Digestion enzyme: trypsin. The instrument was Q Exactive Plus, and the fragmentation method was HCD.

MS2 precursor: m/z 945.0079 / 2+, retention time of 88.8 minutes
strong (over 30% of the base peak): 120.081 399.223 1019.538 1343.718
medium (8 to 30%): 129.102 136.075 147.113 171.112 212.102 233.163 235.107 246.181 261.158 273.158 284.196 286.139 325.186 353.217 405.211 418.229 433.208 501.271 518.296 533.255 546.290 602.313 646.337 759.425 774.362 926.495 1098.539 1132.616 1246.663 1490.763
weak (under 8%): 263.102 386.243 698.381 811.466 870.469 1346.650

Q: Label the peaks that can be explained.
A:
m/z 147.113: y1+
m/z 246.181: y2+
m/z 418.229: y4+
m/z 533.255: y5+
m/z 646.337: y6+
m/z 759.425: y7+
m/z 1019.538: y9+
m/z 1132.616: y10+
m/z 1246.663: y11+
m/z 1343.718: y12+
m/z 171.112: b2+
m/z 284.196: b3+
m/z 399.223: b4+
m/z 546.290: b5+
m/z 870.469: b8+
m/z 129.102: y1-H2O+
m/z 501.271: y9-H2O++
m/z 518.296: a5+
m/z 212.102: internal PN
m/z 235.107: internal DF-CO
m/z 263.102: internal DF
m/z 286.139: internal GLD
m/z 325.186: internal PNL
m/z 433.208: internal GLDF
m/z 602.313: internal PYLID
m/z 698.381: internal PNLPYL
m/z 120.081: imm(F)
m/z 136.075: imm(Y)

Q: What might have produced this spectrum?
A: LGLDFPNLPYLIDGDVK
Estimated confidence: secure